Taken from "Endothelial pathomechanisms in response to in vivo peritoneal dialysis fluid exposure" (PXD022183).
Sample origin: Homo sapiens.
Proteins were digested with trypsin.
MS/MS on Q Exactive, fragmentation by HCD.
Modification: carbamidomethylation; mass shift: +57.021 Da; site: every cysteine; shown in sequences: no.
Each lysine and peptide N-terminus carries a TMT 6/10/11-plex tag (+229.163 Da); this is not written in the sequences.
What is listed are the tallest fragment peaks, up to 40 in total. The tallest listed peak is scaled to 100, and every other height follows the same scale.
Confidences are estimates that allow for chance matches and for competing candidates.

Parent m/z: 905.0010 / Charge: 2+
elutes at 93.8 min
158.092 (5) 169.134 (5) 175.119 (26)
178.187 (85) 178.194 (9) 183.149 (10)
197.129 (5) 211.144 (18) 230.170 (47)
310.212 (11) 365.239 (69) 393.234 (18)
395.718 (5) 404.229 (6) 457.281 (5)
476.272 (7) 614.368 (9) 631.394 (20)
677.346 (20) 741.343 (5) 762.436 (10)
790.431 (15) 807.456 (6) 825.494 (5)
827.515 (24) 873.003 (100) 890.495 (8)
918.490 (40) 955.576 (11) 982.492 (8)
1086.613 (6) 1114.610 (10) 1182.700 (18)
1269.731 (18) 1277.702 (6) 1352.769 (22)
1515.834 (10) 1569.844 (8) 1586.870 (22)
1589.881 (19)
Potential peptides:
1. YM[+15.9949]SGGLQPVPIVFR (confidence 0.99)
Modifications: oxidation on M2; Theoretical neutral mass: 1807.9858 Da; Error: +0.9 ppm; Bonds covered: 8 of 13; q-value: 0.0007; Taxon: Homo sapiens; Peptide ends: one end was not made by the enzyme; Order taken from the database: P8-V9, P10-F13
Fragment matches: y1 = 175.119; y5 = 631.394; y7 = 827.515; y8 = 955.576; y11 = 1182.700; y12 = 1269.731; b1 = 393.234; b5 = 741.343; b7 = 982.492; y1-17 = 158.092; y3-17 = 404.229; y5-17 = 614.368; y13-64 = 1352.769; b2-64 = 476.272; b5-64 = 677.346; b6-64 = 790.431; b7-64 = 918.490; b9-64 = 1114.610; a1 = 365.239; p-64(2+) = 873.003; int. VPI = 310.212; int. PIVF = 457.281; cleaved tag = 230.170